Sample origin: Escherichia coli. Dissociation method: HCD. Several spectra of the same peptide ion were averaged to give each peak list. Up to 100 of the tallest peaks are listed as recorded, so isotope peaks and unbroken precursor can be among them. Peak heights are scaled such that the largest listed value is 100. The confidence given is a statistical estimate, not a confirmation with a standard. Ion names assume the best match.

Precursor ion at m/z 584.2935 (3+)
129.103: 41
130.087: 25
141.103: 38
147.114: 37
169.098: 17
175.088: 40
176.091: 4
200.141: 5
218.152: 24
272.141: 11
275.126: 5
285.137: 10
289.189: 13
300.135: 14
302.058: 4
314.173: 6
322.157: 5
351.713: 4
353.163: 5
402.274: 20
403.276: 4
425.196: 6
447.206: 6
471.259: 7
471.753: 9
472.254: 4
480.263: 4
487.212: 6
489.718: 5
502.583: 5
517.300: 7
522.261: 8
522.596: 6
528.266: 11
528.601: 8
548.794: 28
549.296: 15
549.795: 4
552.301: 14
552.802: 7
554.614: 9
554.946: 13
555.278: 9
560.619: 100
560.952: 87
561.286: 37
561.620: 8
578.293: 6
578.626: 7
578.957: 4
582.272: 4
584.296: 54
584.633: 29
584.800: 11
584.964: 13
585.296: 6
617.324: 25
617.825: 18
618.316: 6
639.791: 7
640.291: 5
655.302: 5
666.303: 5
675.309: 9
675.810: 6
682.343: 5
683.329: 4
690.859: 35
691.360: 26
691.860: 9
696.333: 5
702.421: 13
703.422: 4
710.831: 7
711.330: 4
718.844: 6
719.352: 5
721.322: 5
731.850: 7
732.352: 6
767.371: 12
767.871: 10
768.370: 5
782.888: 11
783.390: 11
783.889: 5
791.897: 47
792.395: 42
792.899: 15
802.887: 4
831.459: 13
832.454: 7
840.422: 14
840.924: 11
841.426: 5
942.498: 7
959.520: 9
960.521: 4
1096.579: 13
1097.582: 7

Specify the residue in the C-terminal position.
K, that is, lysine.

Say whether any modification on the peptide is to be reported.
Yes. Modification list: oxidation on W3.

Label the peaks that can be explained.
147.114 is y1 +K, 218.152 is y2 +A, 289.189 is y3 +A, 402.274 is y4 +I, 517.300 is y5 +D, 702.421 is y7 +GK, 351.713 is y7++, 831.459 is y8 +E, 959.520 is y9 +Q, 480.263 is y9++, 1096.579 is y10 +H, 548.794 is y10++, 617.324 is y11++ +H, 690.859 is y12++ +F, 791.897 is y13++ +W[Oxidation], 528.266 is y13+++, 840.422 is y14++ +P, 560.619 is y14+++, 169.098 is b2 +AP, 655.302 is b5 +W[Oxidation]FH, 675.309 is b11++, 731.850 is b12++ +I, 767.371 is b13++ +A, 802.887 is b14++ +A, 129.103 is y1-H2O, 130.087 is y1-NH3, 200.141 is y2-H2O, 942.498 is y9-NH3, 471.259 is y9-H2O++, 471.753 is y9-NH3++, 682.343 is y12-NH3++, 782.888 is y13-H2O++, 353.163 is b3-H2O, 666.303 is b11-H2O++, 141.103 is a2, 578.293 is p-H2O+++, 578.626 is p-NH3+++, 584.296 is p+++, 272.141 is int(PW[Oxidation]-CO), 275.126 is int(HH), 285.137 is int(FH), 300.135 is int(PW[Oxidation]), 447.206 is int(PW[Oxidation]F), 487.212 is int(W[Oxidation]FH), 721.322 is int(PW[Oxidation]FHH), 403.276 is y4 isotope, 472.254 is y9-NH3++ isotope, 528.601 is y13+++ isotope, 549.296 is y10++ isotope, 549.795 is y10++ 2nd isotope, 560.952 is y14+++ isotope, 561.286 is y14+++ 2nd isotope, 561.620 is y14+++ 3rd isotope, 578.957 is p-NH3+++ isotope, 584.633 is p+++ isotope, 584.964 is p+++ 2nd isotope, 585.296 is p+++ 3rd isotope, 617.825 is y11++ isotope, 675.810 is b11++ isotope, 691.360 is y12++ isotope, 691.860 is y12++ 2nd isotope, 703.422 is y7 isotope, 732.352 is b12++ isotope, 767.871 is b13++ isotope, 768.370 is b13++ 2nd isotope, 783.390 is y13-H2O++ isotope, 783.889 is y13-H2O++ 2nd isotope, 792.395 is y13++ isotope, 792.899 is y13++ 2nd isotope, 832.454 is y8 isotope, 840.924 is y14++ isotope, 841.426 is y14++ 2nd isotope, 960.521 is y9 isotope, 1097.582 is y10 isotope

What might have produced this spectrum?
APW[Oxidation]FHHQEGKDIAAK, high